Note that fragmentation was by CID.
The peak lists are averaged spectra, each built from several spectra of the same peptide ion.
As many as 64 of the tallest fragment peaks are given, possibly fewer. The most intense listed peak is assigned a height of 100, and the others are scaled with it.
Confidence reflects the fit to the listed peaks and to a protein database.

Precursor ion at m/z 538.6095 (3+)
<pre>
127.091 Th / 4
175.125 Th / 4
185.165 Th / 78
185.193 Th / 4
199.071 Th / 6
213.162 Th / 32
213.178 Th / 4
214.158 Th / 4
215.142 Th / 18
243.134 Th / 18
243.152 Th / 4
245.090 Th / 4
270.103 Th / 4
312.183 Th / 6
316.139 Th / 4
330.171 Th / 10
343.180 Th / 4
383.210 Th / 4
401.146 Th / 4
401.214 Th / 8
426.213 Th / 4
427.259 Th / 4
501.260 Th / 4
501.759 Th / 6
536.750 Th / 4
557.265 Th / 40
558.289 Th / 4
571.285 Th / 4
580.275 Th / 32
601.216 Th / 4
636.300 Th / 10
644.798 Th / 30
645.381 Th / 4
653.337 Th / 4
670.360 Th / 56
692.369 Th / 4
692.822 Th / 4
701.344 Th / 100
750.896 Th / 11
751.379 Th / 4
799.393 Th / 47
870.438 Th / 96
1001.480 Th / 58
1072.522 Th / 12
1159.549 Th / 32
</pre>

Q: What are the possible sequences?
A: LVLESAMAELMNHR (confidence 99%)

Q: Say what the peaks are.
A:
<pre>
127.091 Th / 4 [none]
175.125 Th / 4 [y1]
185.165 Th / 78 [a2]
185.193 Th / 4 [none]
199.071 Th / 6 [none]
213.162 Th / 32 [b2]
213.178 Th / 4 [none]
214.158 Th / 4 [none]
215.142 Th / 18 [LE-CO internal]
243.134 Th / 18 [LE internal]
243.152 Th / 4 [none]
245.090 Th / 4 [none]
270.103 Th / 4 [none]
312.183 Th / 6 [y2]
316.139 Th / 4 [none]
330.171 Th / 10 [LES internal]
343.180 Th / 4 [none]
383.210 Th / 4 [none]
401.146 Th / 4 [none]
401.214 Th / 8 [LESA internal]
426.213 Th / 4 [y3]
427.259 Th / 4 [none]
501.260 Th / 4 [y8 2+]
501.759 Th / 6 [none]
536.750 Th / 4 [y9 2+]
557.265 Th / 40 [y4]
558.289 Th / 4 [none]
571.285 Th / 4 [y10-H2O 2+]
580.275 Th / 32 [y10 2+]
601.216 Th / 4 [none]
636.300 Th / 10 [y11-NH3 2+]
644.798 Th / 30 [y11 2+]
645.381 Th / 4 [none]
653.337 Th / 4 [y5-NH3]
670.360 Th / 56 [y5]
692.369 Th / 4 [none]
692.822 Th / 4 [y12-NH3 2+]
701.344 Th / 100 [y12 2+]
750.896 Th / 11 [y13 2+]
751.379 Th / 4 [none]
799.393 Th / 47 [y6]
870.438 Th / 96 [y7]
1001.480 Th / 58 [y8]
1072.522 Th / 12 [y9]
1159.549 Th / 32 [y10]
</pre>

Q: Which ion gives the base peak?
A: m/z 701.344, ion y12 2+, the last 12 residues (LESAMAELMNHR), charge 2+.

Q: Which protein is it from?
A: Cytochrome P450 71C3 (CYP71C3, P93703), residues 337 to 350.

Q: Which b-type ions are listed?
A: b2.